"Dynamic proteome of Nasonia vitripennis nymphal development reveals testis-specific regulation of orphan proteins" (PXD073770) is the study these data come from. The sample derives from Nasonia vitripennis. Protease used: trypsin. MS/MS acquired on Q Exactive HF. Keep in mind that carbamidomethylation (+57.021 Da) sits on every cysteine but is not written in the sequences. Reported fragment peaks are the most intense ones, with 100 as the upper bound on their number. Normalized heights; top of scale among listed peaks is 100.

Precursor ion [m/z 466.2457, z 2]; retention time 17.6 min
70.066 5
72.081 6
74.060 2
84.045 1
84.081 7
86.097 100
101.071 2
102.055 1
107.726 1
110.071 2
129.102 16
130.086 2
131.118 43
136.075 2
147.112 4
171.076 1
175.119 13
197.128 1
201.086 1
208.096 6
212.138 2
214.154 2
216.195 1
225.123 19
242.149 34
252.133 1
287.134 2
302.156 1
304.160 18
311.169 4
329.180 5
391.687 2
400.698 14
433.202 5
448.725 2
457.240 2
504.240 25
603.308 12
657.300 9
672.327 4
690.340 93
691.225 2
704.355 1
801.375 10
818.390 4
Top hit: LQSVAEER
Reliability: 99%
Theoretical neutral mass: 930.4771 Da
Intensity explained: 77%
Cleavages seen: 7 of 7
Protein: Ribosomal protein L15 (100115408, A0A7M7R3L3)
Residues: 98-105
Labelled peaks: Imm-V (72.081) | Imm-E-H2O (84.045) | Imm-L/I (86.097) | Imm-Q (101.071) | Imm-E (102.055) | y1 (175.119) | internal AE (201.086) | a2 (214.154) | b2-NH3 (225.123) | b2 (242.149) | y2-NH3 (287.134) | y5 2+ (302.156) | y2 (304.160) | b3-H2O (311.169) | b3 (329.180) | y7-H2O 2+ (400.698) | y3 (433.202) | prec-H2O 2+ (457.240) | y4 (504.240) | y5 (603.308) | y6-H2O (672.327) | y6 (690.340) | y7-NH3 (801.375) | y7 (818.390)